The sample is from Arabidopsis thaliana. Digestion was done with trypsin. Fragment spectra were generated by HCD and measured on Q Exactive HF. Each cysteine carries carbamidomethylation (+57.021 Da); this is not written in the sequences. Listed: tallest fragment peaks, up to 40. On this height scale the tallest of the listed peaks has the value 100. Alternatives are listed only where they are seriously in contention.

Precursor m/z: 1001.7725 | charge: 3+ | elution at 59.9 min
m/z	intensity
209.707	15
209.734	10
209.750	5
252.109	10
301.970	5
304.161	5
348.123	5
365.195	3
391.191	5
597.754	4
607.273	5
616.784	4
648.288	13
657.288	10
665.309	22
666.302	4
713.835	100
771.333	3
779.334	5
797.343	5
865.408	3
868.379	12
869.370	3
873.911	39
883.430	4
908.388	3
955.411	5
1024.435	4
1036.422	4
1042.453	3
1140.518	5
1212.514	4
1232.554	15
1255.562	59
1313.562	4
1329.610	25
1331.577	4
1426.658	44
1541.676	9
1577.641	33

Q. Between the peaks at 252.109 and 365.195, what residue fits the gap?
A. It works out to 113.086, which fits leucine or isoleucine (L/I) (residue mass 113.084).

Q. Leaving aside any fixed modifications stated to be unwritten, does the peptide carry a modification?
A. No reportable modification.

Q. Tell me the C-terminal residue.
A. R, arginine.

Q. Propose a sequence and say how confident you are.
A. NHLSDTEASSSTTMDPPPVQEMNTEER - very strong

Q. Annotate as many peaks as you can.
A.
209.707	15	?
209.734	10	?
209.750	5	?
252.109	10	b(2)+
301.970	5	?
304.161	5	y(2)+
348.123	5	int. TMD
365.195	3	b(3)+
391.191	5	?
597.754	4	?
607.273	5	?
616.784	4	y(10)++
648.288	13	y(5)+
657.288	10	b(13)-H2O++
665.309	22	y(11)++
666.302	4	?
713.835	100	y(12)++
771.333	3	?
779.334	5	y(6)+
797.343	5	b(7)+
865.408	3	?
868.379	12	b(8)+
869.370	3	?
873.911	39	?
883.430	4	?
908.388	3	y(7)+
955.411	5	b(9)+
1024.435	4	b(10)-H2O+
1036.422	4	y(8)+
1042.453	3	b(10)+
1140.518	5	?
1212.514	4	b(12)-H2O+
1232.554	15	y(10)+
1255.562	59	?
1313.562	4	b(13)-H2O+
1329.610	25	y(11)+
1331.577	4	b(13)+
1426.658	44	y(12)+
1541.676	9	y(13)+
1577.641	33	b(15)+

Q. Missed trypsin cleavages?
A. It has none.

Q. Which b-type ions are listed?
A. b2, b3, b7, b8, b9, b10, b13 and b15.

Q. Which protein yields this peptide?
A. (thale cress) hypothetical protein (At2g45010, A0A178VV31), residues 192 to 218.

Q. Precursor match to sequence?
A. Against the calculated m/z of 1001.7696, the error is +2.9 ppm.